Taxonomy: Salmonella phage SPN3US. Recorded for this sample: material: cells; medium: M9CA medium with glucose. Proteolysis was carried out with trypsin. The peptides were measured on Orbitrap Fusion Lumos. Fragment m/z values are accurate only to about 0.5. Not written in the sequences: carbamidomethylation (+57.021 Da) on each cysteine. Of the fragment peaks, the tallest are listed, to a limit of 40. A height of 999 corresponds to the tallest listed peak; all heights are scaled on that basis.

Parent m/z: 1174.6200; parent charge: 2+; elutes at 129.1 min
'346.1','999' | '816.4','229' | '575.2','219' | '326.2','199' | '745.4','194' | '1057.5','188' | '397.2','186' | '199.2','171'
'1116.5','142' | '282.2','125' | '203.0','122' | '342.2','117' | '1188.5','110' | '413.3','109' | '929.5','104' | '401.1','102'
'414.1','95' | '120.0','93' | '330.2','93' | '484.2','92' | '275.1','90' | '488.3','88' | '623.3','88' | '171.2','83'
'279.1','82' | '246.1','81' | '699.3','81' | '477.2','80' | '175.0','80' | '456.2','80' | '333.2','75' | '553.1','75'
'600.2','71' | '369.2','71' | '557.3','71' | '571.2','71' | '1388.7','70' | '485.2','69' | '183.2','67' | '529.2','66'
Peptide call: VVM(ox)MPLDASSLMGAIAGISELVK
ID confidence: 0.60
Other possibilities: VVMM(ox)PLDASSLMGAIAGISELVK, probability 0.40
Neutral mass: 2347.225 Da
Peak identities (first sequence):
ion	m/z
b3	346.1
y8	816.4
y5	575.2
y7	745.4
y11	1057.5
b2	199.2
y3-17	342.2
y12	1188.5
y9	929.5
y4	488.3
a2	171.2
y2	246.1
b4	477.2
y14	1388.7
y11^2	529.2